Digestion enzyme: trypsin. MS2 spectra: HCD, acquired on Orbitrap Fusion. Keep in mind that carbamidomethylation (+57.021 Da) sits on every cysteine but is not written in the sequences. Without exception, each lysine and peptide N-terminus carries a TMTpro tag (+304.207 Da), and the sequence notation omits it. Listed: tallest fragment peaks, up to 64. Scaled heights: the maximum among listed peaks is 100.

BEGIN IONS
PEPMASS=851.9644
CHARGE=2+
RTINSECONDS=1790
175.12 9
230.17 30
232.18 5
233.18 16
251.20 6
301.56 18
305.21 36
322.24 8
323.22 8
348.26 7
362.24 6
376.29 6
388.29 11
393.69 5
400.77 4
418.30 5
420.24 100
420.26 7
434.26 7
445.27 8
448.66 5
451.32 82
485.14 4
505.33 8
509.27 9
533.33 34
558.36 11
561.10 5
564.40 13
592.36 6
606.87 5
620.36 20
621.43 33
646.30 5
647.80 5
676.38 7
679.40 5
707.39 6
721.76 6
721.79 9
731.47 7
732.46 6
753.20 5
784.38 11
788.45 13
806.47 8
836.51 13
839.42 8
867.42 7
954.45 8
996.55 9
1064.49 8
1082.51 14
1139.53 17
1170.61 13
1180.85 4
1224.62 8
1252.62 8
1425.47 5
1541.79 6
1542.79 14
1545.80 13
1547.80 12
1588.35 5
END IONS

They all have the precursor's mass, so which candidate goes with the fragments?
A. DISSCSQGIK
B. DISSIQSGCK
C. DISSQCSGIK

A, sequence DISSCSQGIK. Matched b and y ion counts: 15 for A, 8 for B and 12 for C.

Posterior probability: 0.99
Matched peaks:
ion	m/z
cleaved tag	305.21
b1	420.24
y1	451.32
a2	505.33
b2	533.33
y2	564.40
a3	592.36
b3	620.36
y3	621.43
a4	679.40
b4	707.39
y4-H2O	731.47
y4-NH3	732.46
y5	836.51
a5	839.42
b5	867.42
b6	954.45
y6	996.55
b7-H2O	1064.49
b7	1082.51
b8	1139.53
y8	1170.61
a9	1224.62
b9	1252.62